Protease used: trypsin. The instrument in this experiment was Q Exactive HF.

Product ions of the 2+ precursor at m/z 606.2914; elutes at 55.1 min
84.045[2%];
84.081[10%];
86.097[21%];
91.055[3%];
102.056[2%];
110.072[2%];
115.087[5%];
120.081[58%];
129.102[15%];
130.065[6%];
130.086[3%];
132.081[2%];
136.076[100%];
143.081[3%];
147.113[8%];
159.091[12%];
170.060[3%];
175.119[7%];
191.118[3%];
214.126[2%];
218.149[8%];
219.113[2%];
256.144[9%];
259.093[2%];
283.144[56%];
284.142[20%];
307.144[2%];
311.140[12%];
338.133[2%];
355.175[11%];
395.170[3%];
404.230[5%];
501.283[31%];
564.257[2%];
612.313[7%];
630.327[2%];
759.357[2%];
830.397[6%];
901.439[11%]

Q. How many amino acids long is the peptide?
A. 10 residues in total.

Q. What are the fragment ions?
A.
147.113,y(1)
218.149,y(2)
404.230,y(3)
501.283,y(4)
630.327,y(5)
759.357,y(6)
830.397,y(7)
901.439,y(8)
311.140,b(2)
129.102,y(1)-H2O
130.086,y(1)-NH3
612.313,y(5)-H2O
283.144,a(2)
115.087,internal-AA-CO
143.081,internal-AA
191.118,internal-FA-CO
219.113,internal-FA
256.144,internal-PW-CO
259.093,internal-EE
284.142,internal-PW
355.175,internal-PWA
84.045,imm E-H2O
84.081,imm K-NH3
102.056,imm E
120.081,imm F
136.076,imm Y
159.091,imm W

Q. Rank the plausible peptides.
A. YFAAEEPWAK [99%]